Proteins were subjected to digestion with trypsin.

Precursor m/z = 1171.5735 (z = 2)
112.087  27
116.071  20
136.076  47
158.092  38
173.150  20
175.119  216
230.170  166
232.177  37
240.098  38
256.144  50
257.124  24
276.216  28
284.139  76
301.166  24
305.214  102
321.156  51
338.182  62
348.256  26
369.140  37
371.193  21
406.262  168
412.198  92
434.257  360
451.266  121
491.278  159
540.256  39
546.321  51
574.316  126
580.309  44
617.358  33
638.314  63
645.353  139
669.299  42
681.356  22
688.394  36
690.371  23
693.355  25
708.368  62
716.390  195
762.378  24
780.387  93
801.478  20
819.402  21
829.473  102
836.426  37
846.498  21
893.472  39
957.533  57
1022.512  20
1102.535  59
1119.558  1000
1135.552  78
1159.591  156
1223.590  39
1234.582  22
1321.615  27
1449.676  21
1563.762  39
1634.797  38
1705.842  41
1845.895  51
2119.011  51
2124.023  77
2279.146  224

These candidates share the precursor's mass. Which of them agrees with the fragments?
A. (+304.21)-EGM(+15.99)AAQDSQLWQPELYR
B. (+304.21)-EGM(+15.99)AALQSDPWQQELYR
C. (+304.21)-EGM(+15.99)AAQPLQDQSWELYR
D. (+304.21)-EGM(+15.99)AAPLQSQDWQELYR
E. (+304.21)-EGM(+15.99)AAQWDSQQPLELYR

Choice B ((+304.21)-EGM(+15.99)AALQSDPWQQELYR). The b and y ion matches total 8 for A, 17 for B, 8 for C, 10 for D and 8 for E.

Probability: 99%
Assigned peaks:
112.087,Imm-R-NH3
136.076,Imm-Y
158.092,y1-NH3
175.119,y1
256.144,internal-PW-CO
257.124,internal-QQ
284.139,internal-PW
305.214,cleaved tag
321.156,y2-NH3
338.182,y2
371.193,internal-QEL
406.262,a1
412.198,internal-PWQ
434.257,b1
451.266,y3
491.278,b2
540.256,internal-PWQQ
574.316,b3-CH4SO
580.309,y4
638.314,b3
645.353,b4-CH4SO
669.299,internal-PWQQE
708.368,y5
716.390,b5-CH4SO
762.378,b5-H2O
780.387,b5
819.402,y6-NH3
829.473,b6-CH4SO
836.426,y6
893.472,b6
957.533,b7-CH4SO
1022.512,y7
1102.535,y8-NH3
1119.558,y8
1159.591,b9-CH4SO
1223.590,b9
1234.582,y9
1321.615,y10
1449.676,y11